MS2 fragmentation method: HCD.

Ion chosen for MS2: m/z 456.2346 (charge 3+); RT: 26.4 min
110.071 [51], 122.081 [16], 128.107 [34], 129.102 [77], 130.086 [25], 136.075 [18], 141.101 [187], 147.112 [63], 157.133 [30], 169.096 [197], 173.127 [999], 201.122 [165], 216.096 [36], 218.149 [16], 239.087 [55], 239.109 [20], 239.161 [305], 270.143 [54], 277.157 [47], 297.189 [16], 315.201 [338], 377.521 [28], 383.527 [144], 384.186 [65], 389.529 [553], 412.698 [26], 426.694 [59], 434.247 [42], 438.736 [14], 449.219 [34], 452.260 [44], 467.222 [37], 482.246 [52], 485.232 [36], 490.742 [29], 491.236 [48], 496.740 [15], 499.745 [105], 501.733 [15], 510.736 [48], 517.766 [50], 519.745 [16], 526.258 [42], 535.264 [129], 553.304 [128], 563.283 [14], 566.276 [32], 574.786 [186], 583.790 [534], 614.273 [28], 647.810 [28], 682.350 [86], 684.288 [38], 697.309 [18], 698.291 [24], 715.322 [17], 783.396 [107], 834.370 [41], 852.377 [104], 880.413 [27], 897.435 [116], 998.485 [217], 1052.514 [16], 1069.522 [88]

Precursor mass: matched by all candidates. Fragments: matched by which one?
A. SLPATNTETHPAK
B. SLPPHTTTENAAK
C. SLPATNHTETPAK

Select A (SLPATNTETHPAK).

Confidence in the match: 0.99
Marked peaks: 173.127 -> a2+ | 389.529 -> y11+++ | 583.790 -> y11++ | 315.201 -> y3+ | 998.485 -> y9+ | 169.096 -> internal PA | 141.101 -> internal PA-CO | 574.786 -> y11-H2O++ | 201.122 -> b2+ | 535.264 -> y10++ | 553.304 -> y5+ | 897.435 -> y8+ | 783.396 -> y7+ | 499.745 -> y9++ | 1069.522 -> y10+ | 682.350 -> y6+ | 129.102 -> y1-H2O+ | 384.186 -> internal PATN | 147.112 -> y1+ | 270.143 -> internal PAT | 110.071 -> immonium H | 491.236 -> y9-NH3++ | 277.157 -> y5++ | 452.260 -> y4+ | 526.258 -> y10-H2O++ | 434.247 -> y4-H2O+ | 485.232 -> internal PATNT | 216.096 -> internal TN | 449.219 -> y8++ | 566.276 -> b11-H2O++ | 490.742 -> y9-H2O++ | 614.273 -> internal PATNTE | 880.413 -> y8-NH3+ | 130.086 -> y1-NH3+ | 218.149 -> y2+ | 297.189 -> y3-H2O+